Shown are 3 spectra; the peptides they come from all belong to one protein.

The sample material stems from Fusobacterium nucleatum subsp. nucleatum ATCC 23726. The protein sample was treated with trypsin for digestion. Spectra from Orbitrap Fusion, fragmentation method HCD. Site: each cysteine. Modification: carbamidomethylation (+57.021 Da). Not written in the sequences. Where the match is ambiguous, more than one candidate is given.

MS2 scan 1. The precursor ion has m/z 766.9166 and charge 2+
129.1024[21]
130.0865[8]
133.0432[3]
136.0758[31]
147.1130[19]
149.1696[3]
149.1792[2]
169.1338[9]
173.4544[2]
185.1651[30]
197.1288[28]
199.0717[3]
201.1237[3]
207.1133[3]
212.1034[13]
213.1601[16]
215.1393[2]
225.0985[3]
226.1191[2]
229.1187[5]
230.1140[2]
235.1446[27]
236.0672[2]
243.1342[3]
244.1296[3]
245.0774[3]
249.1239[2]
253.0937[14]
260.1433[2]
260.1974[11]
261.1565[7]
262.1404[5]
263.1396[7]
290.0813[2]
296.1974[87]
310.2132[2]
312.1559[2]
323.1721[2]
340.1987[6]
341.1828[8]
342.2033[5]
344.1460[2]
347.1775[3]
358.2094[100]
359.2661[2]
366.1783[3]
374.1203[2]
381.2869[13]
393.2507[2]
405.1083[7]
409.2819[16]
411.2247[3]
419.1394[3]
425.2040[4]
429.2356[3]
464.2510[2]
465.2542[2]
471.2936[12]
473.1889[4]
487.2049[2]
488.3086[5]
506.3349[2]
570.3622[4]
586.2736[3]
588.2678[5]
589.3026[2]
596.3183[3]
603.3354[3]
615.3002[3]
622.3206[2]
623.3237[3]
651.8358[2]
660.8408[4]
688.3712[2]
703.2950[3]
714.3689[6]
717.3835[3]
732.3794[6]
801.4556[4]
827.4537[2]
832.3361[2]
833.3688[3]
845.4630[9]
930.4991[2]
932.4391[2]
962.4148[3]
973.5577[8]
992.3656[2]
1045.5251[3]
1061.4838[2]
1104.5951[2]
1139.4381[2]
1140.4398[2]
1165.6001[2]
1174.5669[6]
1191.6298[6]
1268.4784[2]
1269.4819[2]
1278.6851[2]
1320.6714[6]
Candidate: VIESMKIEDEVIK
Assignment confidence: very high, 99%
Alternative assignments: none in contention
Peak annotations: 147.11 = y1 +K, 260.20 = y2 +I, 359.27 = y3 +V, 488.31 = y4 +E, 603.34 = y5 +D, 732.38 = y6 +E, 845.46 = y7 +I, 973.56 = y8 +K, 1104.60 = y9 +M, 1191.63 = y10 +S, 596.32 = y10^2, 1320.67 = y11 +E, 660.84 = y11^2, 717.38 = y12^2 +I, 213.16 = b2 +VI, 342.20 = b3 +E, 429.24 = b4 +S, 688.37 = b6 +MK, 801.46 = b7 +I, 930.50 = b8 +E, 1045.53 = b9 +D, 1174.57 = b10 +E, 129.10 = y1-18, 130.09 = y1-17, 714.37 = y6-18, 827.45 = y7-18, 651.84 = y11-18^2, 411.22 = b4-18, 185.17 = a2, 344.15 = int. DEV, 347.18 = int. SMK, 374.12 = int. EDE, 473.19 = int. EDEV, 487.20 = int. IEDE

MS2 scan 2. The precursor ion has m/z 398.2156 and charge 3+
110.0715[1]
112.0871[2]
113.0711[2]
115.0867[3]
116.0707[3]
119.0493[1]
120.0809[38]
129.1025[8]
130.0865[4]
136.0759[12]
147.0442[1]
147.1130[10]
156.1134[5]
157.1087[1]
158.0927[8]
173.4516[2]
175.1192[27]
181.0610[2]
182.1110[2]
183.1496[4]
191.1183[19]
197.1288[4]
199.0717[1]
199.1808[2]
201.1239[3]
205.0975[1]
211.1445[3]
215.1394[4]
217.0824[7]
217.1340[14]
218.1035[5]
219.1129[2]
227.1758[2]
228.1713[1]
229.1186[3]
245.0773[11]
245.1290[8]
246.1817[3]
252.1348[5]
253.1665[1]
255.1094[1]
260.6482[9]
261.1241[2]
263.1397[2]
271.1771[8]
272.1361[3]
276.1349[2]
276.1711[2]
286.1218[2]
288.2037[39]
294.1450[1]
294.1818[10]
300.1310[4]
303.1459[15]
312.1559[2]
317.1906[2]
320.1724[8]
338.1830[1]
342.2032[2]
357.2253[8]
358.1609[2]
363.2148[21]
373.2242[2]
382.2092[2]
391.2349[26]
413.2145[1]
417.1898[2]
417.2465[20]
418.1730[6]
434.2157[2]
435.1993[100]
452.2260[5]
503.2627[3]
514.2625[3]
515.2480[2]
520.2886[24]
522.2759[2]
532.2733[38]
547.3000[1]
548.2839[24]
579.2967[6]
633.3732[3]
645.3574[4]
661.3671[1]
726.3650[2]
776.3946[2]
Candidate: YRDILDEIR
Assignment confidence: very high, 99%
Alternative assignments: none in contention
Peak annotations: 175.12 = y1 +R, 288.20 = y2 +I, 417.25 = y3 +E, 532.27 = y4 +D, 645.36 = y5 +L, 320.17 = b2 +YR, 435.20 = b3 +D, 218.10 = b3^2, 548.28 = b4 +I, 661.37 = b5 +L, 776.39 = b6 +D, 157.11 = y1-18, 158.09 = y1-17, 271.18 = y2-17, 514.26 = y4-18, 515.25 = y4-17, 303.15 = b2-17, 417.19 = b3-18, 418.17 = b3-17, 520.29 = a4, 633.37 = a5, 199.18 = int. IL-28, 201.12 = int. DI-28, 217.08 = int. DE-28, 227.18 = int. IL, 229.12 = int. DI, 245.08 = int. DE, 272.14 = int. RD, 342.20 = int. DIL, 358.16 = int. LDE, 112.09 = Imm-R-17, 136.08 = Imm-Y
Looks chimeric with: AFGMPFK, 2+, precursor 399.20. Ions: 147.11 = y1, 219.11 = b2, 276.13 = b3, 294.18 = y2, 391.23 = y3, 522.28 = y4, 579.30 = y5, 726.37 = y6

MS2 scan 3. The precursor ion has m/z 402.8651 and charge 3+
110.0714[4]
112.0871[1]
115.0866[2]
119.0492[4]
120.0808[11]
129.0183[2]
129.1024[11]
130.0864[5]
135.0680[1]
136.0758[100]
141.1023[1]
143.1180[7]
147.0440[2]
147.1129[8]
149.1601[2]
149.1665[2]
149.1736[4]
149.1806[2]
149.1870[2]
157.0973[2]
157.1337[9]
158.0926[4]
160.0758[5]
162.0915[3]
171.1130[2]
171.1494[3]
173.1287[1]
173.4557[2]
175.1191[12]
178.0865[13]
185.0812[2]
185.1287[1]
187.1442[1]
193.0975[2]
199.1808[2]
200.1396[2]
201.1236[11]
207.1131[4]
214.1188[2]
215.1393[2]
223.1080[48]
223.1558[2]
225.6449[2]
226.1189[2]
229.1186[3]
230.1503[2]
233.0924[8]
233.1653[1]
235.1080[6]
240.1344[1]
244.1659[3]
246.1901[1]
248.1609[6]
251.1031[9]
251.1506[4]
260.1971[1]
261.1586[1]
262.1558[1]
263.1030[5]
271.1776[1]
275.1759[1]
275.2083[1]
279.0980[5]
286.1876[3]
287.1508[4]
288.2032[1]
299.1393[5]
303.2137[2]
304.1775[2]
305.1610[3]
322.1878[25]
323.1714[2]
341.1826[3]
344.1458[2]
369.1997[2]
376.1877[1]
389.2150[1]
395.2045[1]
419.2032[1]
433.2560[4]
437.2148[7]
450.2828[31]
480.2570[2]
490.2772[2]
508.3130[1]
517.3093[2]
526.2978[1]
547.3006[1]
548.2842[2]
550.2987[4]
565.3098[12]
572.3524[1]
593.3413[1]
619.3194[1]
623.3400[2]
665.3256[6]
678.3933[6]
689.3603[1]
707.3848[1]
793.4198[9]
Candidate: SYYDIDFRK
Assignment confidence: very high, 99%
Alternative assignments: none in contention
Peak annotations: 147.11 = y1 +K, 303.21 = y2 +R, 450.28 = y3 +F, 225.64 = y3^2, 565.31 = y4 +D, 678.39 = y5 +I, 793.42 = y6 +D, 251.10 = b2 +SY, 129.10 = y1-18, 130.09 = y1-17, 286.19 = y2-17, 433.26 = y3-17, 547.30 = y4-18, 548.28 = y4-17, 233.09 = b2-18, 223.11 = a2, 201.12 = int. DI-28, 229.12 = int. DI, 235.11 = int. DF-28, 263.10 = int. DF, 279.10 = int. YD, 304.18 = int. FR, 344.15 = int. DID, 376.19 = int. IDF, 419.20 = int. DFR, 112.09 = Imm-R-17, 120.08 = Imm-F, 136.08 = Imm-Y

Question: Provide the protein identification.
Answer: TIGR03545 family protein (HMPREF0397_0789, D5RC54).

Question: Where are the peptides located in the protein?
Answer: SYYDIDFRK (82-90), YRDILDEIR (278-286), VIESMKIEDEVIK (418-430).

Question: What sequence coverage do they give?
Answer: Of 495 residues, they cover 31 (6%).